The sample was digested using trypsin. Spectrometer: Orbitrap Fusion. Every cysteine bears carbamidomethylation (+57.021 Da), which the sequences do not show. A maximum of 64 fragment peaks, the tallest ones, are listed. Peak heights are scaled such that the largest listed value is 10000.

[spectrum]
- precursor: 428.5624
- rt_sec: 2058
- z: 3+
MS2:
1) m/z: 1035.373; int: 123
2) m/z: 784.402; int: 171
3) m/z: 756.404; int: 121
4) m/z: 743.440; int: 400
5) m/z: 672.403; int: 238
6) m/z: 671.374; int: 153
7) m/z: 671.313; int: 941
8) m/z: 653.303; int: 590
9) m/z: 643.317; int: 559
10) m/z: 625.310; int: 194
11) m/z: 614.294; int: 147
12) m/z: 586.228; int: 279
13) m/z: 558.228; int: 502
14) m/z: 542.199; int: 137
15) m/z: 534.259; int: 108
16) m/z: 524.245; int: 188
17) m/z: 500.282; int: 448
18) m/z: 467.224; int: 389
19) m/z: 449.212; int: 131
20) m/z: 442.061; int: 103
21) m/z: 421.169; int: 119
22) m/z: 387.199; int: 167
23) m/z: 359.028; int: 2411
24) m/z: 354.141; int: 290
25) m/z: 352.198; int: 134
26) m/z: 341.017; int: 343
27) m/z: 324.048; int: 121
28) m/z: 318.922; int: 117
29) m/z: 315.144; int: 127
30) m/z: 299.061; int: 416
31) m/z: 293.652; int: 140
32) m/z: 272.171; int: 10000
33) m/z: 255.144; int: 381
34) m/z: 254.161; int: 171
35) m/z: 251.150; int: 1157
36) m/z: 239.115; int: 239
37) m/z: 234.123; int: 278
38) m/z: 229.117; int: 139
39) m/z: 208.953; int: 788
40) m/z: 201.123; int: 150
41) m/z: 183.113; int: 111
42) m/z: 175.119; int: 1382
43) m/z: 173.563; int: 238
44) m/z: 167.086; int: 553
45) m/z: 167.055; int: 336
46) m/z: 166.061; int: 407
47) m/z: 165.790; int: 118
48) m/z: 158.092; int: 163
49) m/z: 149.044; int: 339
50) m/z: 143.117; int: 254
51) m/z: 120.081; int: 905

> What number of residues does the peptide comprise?
It has 11 residues.

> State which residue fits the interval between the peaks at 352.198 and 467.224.
Measured gap 115.026 versus residue mass 115.027: a match to aspartate (D).

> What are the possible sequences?
* IHTDFGIIDPR, confident

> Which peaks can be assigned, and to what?
175.12: y1; 272.17: y2; 387.20: y3; 500.28: y4; 251.15: b2; 352.20: b3; 467.22: b4; 614.29: b5; 671.31: b6; 784.40: b7; 158.09: y1-NH3; 254.16: y2-H2O; 255.14: y2-NH3; 449.21: b4-H2O; 653.30: b6-H2O; 643.32: a6; 756.40: a7; 201.12: ID-CO internal; 229.12: ID internal; 239.12: HT internal; 354.14: HTD internal; 421.17: TDFG internal; 120.08: immonium F

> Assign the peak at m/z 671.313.
The ion observed at m/z 671.313 is b6. It represents the first 6 residues (IHTDFG), charge 1+.